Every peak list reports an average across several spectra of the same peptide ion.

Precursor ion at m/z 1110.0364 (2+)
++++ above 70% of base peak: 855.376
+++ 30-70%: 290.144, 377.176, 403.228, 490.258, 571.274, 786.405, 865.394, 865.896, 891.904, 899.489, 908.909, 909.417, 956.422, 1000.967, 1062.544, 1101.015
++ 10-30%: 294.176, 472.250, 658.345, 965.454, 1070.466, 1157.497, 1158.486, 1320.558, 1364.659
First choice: AFAISPAQLYSNTPSDFDFK
How sure: 0.99
Chemical formula: C103H147N23O32 | Matched intensity: 89% | Backbone bonds with an ion: 12 of 19
Peaks accounted for: b3 (290.144); y2 (294.176); b4 (403.228); b5-H2O (472.250); b5 (490.258); b7 (658.345); b8 (786.405); y7 (855.376); y15++ (865.394); y15++ isotope (865.896); b9 (899.489); y16++ (908.909); y16++ isotope (909.417); y8 (956.422); y17++ (965.454); y18++ (1000.967); b10 (1062.544); y9 (1070.466); parent-H2O++ (1101.015); y10 (1157.497); y10 isotope (1158.486); y11 (1320.558); b13 (1364.659)

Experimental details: Sample from Zea mays. These are CID spectra.